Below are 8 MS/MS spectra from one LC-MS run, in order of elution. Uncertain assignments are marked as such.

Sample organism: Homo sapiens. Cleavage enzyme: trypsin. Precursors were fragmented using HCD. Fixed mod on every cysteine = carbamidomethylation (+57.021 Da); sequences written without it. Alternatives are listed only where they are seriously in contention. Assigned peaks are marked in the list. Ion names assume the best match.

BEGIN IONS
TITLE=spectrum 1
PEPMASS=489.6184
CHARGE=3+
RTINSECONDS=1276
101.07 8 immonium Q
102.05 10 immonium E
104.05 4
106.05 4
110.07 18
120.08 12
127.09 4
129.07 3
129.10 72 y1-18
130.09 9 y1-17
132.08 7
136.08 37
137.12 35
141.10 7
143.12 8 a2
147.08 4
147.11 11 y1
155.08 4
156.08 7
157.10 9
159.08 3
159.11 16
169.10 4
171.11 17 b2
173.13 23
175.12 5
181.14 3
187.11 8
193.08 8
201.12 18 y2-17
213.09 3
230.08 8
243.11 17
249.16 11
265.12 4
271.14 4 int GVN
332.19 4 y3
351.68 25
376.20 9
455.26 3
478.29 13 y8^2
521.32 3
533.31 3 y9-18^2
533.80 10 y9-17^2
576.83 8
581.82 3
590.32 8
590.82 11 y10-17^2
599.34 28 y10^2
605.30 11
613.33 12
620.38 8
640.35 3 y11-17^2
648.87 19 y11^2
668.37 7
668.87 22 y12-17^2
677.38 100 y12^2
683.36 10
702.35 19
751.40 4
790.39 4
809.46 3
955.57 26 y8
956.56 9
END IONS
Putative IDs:
1. IGVNQPKRIENAK 99%
Monoisotopic mass: 1465.8365 Da
Precursor mass error: -2.1 ppm
Intensity explained: 49%
Cleavages seen: 6 of 12
Observed mass: 1465.833 Da
Order taken from the database: N4-Q5, P6-E10, N11-A12

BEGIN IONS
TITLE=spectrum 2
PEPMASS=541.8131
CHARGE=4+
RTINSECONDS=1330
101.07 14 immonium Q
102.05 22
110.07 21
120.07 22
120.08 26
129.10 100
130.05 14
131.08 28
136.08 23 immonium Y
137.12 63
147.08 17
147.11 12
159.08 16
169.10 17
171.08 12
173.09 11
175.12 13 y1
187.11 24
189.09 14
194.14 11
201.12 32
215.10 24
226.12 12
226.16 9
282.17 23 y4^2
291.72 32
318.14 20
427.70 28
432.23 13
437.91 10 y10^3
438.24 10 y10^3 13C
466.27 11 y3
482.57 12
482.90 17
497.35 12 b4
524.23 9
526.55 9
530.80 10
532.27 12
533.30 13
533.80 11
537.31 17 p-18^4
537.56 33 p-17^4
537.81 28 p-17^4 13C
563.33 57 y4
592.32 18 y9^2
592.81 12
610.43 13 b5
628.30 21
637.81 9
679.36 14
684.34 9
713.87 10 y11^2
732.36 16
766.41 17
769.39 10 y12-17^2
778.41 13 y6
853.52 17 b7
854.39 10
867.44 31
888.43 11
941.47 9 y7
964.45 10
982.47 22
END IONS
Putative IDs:
1. KRLVIQDKNKYNTPKYR 99%
Monoisotopic mass: 2163.2277 Da
Precursor mass error: -2.0 ppm
Intensity explained: 28%
Cleavages seen: 10 of 16
Observed mass: 2163.223 Da
Order taken from the database: K1-V4, N9-K10, N12-T13, K15-Y16

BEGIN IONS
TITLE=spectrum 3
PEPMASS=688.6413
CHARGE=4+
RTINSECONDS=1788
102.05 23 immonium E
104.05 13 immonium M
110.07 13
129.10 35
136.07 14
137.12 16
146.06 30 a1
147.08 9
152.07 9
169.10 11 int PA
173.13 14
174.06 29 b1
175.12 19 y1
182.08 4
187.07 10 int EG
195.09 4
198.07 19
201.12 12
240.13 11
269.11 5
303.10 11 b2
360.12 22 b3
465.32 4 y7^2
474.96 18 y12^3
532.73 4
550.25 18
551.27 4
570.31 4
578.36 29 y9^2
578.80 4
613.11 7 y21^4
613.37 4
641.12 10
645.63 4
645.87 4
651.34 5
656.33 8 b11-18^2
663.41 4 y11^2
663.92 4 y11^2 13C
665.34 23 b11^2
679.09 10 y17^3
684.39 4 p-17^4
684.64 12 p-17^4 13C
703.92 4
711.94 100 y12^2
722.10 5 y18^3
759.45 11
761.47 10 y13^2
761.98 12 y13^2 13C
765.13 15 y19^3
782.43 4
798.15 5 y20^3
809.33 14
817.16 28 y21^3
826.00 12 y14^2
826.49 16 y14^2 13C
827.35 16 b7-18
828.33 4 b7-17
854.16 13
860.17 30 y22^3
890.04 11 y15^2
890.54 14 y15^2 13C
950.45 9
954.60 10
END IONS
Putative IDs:
1. [+42.0106]-MEGVEEKKKEVPAVPETLKKKRR 99%
Monoisotopic mass: 2750.5477 Da
Precursor mass error: -4.2 ppm
Intensity explained: 66%
Cleavages seen: 14 of 22
Observed mass: 2750.536 Da
Order taken from the database: A13-V14, P15-E16, T17-R22

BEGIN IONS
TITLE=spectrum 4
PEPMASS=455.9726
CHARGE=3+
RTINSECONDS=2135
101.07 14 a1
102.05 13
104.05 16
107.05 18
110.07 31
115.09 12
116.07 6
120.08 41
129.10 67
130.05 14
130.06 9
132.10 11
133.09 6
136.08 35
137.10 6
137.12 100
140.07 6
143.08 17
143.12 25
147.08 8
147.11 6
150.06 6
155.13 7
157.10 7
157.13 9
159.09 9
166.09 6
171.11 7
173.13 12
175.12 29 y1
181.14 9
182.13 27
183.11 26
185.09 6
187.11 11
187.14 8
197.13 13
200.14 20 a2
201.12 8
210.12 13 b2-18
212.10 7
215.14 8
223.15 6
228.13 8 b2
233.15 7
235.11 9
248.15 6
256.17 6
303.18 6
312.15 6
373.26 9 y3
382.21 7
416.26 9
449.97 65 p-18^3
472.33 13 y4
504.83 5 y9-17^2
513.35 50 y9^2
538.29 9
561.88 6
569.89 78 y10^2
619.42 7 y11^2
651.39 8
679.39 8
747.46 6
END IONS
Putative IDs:
1. QVLLGRKVVVVR 99%
Monoisotopic mass: 1364.8980 Da
Precursor mass error: -1.5 ppm
Intensity explained: 30%
Cleavages seen: 6 of 11
Observed mass: 1364.896 Da
Order taken from the database: L4-V8

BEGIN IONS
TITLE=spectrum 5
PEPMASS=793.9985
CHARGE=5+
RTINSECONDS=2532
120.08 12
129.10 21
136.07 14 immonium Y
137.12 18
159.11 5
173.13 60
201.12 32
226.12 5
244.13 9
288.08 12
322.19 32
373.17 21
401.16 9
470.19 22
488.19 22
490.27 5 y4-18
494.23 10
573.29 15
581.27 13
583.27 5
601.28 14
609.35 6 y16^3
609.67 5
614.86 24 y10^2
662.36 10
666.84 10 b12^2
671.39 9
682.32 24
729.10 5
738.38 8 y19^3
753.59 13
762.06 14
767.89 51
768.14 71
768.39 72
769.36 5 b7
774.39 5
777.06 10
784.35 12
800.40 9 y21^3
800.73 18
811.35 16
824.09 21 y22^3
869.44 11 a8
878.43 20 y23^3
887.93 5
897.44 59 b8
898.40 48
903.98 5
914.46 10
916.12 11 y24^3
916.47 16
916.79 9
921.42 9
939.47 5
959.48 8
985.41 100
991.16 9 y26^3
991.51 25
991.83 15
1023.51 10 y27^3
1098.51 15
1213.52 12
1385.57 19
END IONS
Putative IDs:
1. IRGPEESQPPQLYAADEEEAPGTRDPTRLRPVYAR selected as M+1 60%
2. IRGPEESQPPQ[+0.9840]LYAADEEEAPGTRDPTRLRPVYAR 30%
Observed mass: 3964.956 Da (M+1 peak)

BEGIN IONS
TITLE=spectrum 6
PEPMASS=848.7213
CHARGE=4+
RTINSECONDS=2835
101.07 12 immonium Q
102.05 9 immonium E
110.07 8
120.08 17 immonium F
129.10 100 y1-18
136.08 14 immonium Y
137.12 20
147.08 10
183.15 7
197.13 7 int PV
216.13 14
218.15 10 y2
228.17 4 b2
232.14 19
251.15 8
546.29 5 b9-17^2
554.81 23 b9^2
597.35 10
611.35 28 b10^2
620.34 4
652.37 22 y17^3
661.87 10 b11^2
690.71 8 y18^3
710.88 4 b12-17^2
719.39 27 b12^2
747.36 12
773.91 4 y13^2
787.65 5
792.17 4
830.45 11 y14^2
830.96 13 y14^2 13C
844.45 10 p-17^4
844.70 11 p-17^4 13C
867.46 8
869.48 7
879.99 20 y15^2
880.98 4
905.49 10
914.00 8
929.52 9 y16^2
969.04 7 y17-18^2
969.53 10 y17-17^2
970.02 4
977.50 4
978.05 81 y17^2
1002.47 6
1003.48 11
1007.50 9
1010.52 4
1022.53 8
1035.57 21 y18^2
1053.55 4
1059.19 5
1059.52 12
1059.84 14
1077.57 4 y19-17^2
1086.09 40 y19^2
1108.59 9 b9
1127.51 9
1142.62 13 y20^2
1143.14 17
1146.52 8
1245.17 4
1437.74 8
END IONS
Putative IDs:
1. KVKKYEQGFITDPVVLSPKDRVRDVFEAK 90%
Monoisotopic mass: 3390.8664 Da
Precursor mass error: -3.0 ppm
Intensity explained: 66%
Cleavages seen: 10 of 28
Observed mass: 3390.856 Da
Order taken from the database: K1-V2, K3-F9, S17-E27, A28-K29

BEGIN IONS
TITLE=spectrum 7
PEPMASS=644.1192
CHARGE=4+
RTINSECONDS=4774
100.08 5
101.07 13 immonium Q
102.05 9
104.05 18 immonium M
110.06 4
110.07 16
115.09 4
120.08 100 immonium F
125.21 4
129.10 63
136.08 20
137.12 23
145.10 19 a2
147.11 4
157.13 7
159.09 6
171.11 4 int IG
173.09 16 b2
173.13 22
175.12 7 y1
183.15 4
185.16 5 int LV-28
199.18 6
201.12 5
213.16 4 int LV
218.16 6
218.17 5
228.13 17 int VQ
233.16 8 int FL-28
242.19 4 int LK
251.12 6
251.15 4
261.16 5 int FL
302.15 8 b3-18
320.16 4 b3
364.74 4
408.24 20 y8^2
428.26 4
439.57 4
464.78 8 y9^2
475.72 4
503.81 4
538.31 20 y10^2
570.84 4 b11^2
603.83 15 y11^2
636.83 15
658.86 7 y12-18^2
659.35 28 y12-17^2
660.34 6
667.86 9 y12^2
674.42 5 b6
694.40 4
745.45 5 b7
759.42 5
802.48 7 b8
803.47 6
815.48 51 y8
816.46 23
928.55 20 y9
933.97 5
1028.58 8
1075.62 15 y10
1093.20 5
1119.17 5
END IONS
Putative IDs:
1. ATFLKLAGPQLVQMFIGDGAKLVR 99%
Monoisotopic mass: 2572.4563 Da
Precursor mass error: -3.4 ppm
Intensity explained: 58%
Cleavages seen: 12 of 23
Observed mass: 2572.448 Da
Order taken from the database: A1-T2, L4-L6, P9-L11, G17-V23

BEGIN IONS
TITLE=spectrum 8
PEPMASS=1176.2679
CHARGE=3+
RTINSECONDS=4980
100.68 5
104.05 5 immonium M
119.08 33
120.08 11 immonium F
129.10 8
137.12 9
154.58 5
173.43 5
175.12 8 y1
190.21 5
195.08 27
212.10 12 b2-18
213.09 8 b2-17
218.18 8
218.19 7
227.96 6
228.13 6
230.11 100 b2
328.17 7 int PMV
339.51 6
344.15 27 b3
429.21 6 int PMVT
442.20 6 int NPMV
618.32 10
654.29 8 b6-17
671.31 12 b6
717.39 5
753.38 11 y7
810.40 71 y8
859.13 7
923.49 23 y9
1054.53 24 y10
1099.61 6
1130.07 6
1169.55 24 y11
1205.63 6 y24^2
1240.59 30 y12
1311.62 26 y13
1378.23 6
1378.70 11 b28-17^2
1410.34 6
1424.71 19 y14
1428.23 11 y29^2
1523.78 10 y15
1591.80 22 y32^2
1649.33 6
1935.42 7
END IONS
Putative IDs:
1. TQNPMVTGTSVLGVKFEGGVVIAADMLGSYGSLAR selected as M+1 85%
Monoisotopic mass: 3524.8007 Da
Intensity explained: 73%
Cleavages seen: 14 of 34
Observed mass: 3525.782 Da (M+1 peak)
Order taken from the database: T1-Q2, P4-V6, T7-V11, L12-V20, S29-A34